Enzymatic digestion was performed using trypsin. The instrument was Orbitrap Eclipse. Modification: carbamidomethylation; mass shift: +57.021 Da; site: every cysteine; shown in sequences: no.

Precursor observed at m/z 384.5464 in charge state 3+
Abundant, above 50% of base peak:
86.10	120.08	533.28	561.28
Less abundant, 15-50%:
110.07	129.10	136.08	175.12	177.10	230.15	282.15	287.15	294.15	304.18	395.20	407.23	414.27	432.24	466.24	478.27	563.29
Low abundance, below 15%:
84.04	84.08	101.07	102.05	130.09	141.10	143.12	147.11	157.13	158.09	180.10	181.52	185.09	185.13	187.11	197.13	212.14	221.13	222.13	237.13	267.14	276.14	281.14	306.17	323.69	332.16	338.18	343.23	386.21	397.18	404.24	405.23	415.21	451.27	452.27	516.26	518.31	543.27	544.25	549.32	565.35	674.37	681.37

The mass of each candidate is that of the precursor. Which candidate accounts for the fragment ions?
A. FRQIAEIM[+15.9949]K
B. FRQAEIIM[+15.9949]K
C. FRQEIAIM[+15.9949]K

FRQEIAIM[+15.9949]K (C). Matched b and y ions per candidate: 5 for A, 5 for B and 9 for C.

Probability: 99%
Fragment assignments: 84.04 imm E-H2O; 84.08 imm K-NH3; 86.10 imm L/I; 101.07 imm Q; 102.05 imm E; 120.08 imm F; 129.10 y(1)-H2O; 130.09 y(1)-NH3; 147.11 y(1); 157.13 internal-IA-CO; 185.13 internal-IA; 230.15 y(2)-CH4SO; 276.14 y(2)-H2O; 281.14 b(4)²⁺; 287.15 b(2)-NH3; 294.15 y(2); 304.18 b(2); 332.16 internal-AIM[+15.9949]; 343.23 y(3)-CH4SO; 404.24 a(3); 407.23 y(3); 414.27 y(4)-CH4SO; 415.21 b(3)-NH3; 432.24 b(3); 478.27 y(4); 533.28 a(4); 543.27 b(4)-H2O; 544.25 b(4)-NH3; 561.28 b(4); 674.37 b(5)